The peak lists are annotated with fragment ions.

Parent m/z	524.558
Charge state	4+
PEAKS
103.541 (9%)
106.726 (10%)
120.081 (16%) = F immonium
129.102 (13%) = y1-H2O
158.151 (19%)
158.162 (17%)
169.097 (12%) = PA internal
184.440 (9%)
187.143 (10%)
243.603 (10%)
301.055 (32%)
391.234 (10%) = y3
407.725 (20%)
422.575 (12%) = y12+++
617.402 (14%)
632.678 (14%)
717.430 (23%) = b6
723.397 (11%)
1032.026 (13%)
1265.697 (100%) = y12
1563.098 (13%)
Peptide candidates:
#1 LKTFNLIPAVGLNVHSMLK | low, 60%
Observed mass: 2094.203 Da

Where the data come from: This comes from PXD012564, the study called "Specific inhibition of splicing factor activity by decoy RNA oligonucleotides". The sample was obtained from Homo sapiens. Proteolysis: trypsin. Instrument = Q Exactive. The peak lists were processed by MaxQuant, which moves fragments of known charge to their 1+ m/z.